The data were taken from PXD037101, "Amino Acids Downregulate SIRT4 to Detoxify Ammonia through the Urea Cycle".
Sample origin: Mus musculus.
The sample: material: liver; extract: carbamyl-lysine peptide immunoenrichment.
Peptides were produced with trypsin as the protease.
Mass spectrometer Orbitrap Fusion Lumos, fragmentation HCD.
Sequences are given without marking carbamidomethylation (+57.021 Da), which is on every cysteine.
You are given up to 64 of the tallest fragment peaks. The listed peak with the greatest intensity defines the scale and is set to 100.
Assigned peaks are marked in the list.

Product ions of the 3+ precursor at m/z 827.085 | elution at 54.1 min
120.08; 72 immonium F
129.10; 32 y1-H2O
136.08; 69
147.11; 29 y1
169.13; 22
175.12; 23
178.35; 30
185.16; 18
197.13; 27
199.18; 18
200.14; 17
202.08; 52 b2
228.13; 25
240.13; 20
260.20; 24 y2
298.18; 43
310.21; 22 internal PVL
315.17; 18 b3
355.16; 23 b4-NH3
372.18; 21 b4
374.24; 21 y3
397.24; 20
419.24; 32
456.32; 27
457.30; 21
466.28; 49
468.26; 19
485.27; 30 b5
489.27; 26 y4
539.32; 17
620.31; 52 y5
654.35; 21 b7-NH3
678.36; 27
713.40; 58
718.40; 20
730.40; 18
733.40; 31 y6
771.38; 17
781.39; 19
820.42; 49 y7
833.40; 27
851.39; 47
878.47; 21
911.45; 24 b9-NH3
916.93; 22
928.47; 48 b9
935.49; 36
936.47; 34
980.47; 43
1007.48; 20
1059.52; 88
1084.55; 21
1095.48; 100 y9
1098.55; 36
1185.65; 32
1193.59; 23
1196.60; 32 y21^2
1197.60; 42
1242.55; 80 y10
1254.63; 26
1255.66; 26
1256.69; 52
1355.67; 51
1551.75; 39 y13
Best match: SNIGIVSQEPVLFDCSIMDNIK, high
Calculated mass: 2478.2134 Da; Explained intensity: 39%; Cleavages seen: 15 of 21; Protein match: Bile salt export pump (Abcb11, Q9QY30); Organism: Mus musculus; Neutral mass: 2478.233 Da; Order not shown by the fragments: V6-E9, P10-L12, D14-C15